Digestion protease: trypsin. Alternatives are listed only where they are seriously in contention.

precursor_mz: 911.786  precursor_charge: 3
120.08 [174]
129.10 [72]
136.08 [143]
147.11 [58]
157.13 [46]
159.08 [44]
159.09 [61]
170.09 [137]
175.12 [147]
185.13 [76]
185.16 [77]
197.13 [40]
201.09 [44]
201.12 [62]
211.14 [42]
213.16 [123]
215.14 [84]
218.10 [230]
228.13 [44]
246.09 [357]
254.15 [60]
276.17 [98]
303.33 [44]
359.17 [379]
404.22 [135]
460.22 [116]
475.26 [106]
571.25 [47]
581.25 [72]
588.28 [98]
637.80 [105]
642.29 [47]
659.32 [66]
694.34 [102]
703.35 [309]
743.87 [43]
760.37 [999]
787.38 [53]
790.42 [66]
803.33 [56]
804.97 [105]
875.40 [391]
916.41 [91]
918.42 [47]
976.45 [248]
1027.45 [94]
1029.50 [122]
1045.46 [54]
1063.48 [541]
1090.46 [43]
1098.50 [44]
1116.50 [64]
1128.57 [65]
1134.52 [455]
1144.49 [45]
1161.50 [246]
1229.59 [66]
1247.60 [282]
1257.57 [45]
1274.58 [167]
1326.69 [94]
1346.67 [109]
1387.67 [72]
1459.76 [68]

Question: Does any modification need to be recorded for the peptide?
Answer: No, nothing to report.

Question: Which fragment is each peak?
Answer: y1 +R = 175.12; y2 +T = 276.17; y3 +Q = 404.22; y4 +A = 475.26; y6 +PM = 703.35; y7 +G = 760.37; y8 +D = 875.40; y9 +T = 976.45; y10 +S = 1063.48; y11 +A = 1134.52; y12 +I = 1247.60; y13 +V = 1346.67; y14 +L = 1459.76; b2 +NM = 246.09; b3 +I = 359.17; b4 +T = 460.22; b6 +GA = 588.28; b7 +A = 659.32; b8 +Q = 787.38; b9 +M = 918.42; b11 +DG = 1090.46; b12 +A = 1161.50; b13 +I = 1274.58; b14 +L = 1387.67; y10-H2O = 1045.46; y11-H2O = 1116.50; y12-H2O = 1229.59; y20-NH3++ = 1029.50; b6-NH3 = 571.25; b7-NH3 = 642.29; b13-NH3 = 1257.57; a2 = 218.10; AI-CO internal = 157.13; TG internal = 159.08; AI internal = 185.13; LV-CO internal = 185.16; IT-H2O internal = 197.13; LV internal = 213.16; IT internal = 215.14

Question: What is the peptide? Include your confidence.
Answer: NMITGAAQMDGAILVIASTDGPMAQTR
Probability correct: 99%

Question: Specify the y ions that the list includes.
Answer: y1, y2, y3, y4, y6, y7, y8, y9, y10, y11, y12, y13 and y14.